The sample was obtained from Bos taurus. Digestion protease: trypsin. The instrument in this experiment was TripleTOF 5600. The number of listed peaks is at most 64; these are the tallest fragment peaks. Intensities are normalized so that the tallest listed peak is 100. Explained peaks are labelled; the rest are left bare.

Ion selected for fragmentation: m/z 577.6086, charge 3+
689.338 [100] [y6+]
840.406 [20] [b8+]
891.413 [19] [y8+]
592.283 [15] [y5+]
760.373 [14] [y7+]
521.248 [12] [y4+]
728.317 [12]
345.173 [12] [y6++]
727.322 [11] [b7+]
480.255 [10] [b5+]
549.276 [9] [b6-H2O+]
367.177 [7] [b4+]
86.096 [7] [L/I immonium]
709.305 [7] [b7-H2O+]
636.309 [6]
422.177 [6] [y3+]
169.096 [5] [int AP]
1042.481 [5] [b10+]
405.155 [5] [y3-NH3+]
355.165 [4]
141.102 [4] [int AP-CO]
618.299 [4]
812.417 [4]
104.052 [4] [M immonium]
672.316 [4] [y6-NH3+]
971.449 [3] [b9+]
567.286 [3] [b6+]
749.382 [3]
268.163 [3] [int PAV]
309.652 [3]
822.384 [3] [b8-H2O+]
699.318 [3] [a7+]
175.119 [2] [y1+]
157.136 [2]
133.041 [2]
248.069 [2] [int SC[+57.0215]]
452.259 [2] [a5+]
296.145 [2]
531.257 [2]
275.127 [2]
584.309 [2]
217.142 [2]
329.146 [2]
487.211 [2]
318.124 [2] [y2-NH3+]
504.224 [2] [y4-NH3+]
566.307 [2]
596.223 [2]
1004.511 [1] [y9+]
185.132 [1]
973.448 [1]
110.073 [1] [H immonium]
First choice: HSAALSC[+57.0215]LMAPAVSC[+57.0215]R
Probability correct: 99%
Runners-up: -
Modified residues: carbamidomethylation on C7 and carbamidomethylation on C15; Precursor error: -1.3 ppm; Bond coverage: 11 of 15; Protein match: Lengsin (LGSN, F1MZE0)